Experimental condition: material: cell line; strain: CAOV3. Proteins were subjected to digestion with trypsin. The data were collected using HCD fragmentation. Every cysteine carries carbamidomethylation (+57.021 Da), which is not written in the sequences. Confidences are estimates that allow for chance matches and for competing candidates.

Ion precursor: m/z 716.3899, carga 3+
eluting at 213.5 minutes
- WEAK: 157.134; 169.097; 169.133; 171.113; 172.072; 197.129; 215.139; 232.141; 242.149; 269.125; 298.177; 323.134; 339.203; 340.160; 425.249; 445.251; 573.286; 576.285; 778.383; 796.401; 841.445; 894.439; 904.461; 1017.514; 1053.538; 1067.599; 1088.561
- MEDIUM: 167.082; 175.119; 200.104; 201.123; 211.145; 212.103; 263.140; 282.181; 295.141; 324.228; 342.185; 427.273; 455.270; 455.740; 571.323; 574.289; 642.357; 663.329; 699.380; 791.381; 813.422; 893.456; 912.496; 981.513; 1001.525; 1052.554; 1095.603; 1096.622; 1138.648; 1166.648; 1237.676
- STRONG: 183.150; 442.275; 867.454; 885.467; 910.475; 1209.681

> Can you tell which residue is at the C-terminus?
That is arginine (R).

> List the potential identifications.
[Acetyl]-MFPRPLTPLAAPNGAEPLGR
Probability correct: 0.99

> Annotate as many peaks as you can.
910.475 [y9+], 442.275 [y4+], 885.467 [b7+], 867.454 [b7-H2O+], 183.150 [int. PL-CO], 1209.681 [a11+], 699.380 [y7+], 813.422 [y8+], 1237.676 [b11+], 211.145 [int. PL], 1095.603 [b9+], 212.103 [int. PN], 175.119 [y1+], 1166.648 [b10+], 571.323 [y5+], 981.513 [y10+], 282.181 [int. PLA], 455.740 [y9++], 1052.554 [y11+], 893.456 [y9-NH3+], 1138.648 [a10+], 642.357 [y6+], 269.125 [int. PNG], 197.129 [int. LT-H2O], 796.401 [y8-NH3+], 169.097 [int. AP], 215.139 [int. LT], 425.249 [y4-NH3+], 171.113 [int. LG], 232.141 [y2+], 340.160 [int. APNG], 172.072 [int. NG]